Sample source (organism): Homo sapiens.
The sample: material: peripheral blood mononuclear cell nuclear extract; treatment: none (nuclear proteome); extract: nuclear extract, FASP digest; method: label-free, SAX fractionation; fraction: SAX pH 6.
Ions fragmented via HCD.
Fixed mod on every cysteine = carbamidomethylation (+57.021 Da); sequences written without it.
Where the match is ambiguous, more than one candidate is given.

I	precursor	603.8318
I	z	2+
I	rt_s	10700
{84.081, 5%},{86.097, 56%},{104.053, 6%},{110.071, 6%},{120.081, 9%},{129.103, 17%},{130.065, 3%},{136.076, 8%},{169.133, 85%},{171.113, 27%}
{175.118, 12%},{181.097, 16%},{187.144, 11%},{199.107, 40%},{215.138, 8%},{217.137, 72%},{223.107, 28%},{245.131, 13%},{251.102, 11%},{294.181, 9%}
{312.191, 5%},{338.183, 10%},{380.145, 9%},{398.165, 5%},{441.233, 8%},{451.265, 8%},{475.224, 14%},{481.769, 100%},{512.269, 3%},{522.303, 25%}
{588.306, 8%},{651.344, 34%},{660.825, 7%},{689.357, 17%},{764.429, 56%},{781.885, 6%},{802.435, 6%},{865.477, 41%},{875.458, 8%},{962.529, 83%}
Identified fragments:
y1	175.118
y2	338.183
y3	451.265
y4	522.303
y5	651.344
y6	764.429
y7	865.477
y8	962.529
y8++	481.769
b2	245.131
a2	217.137
internal PT-CO	171.113
internal PT-H2O	181.097
internal TL-CO	187.144
internal PT	199.107
internal TL	215.138
internal PTL-H2O	294.181
internal PTL	312.191
internal PTLE	441.233
internal PTLEA	512.269
immonium L/I	86.097
immonium M	104.053
immonium Y	136.076
Assignment: LMPTLEALYR
Match confidence: 0.99
Close rivals: nothing close
Modified residues: none
Molecular formula: C55H91N13O15S
Calculated mass: 1205.6478 Da
Neutral mass: 1205.649 Da
Order not fixed by the main ion series: L1-M2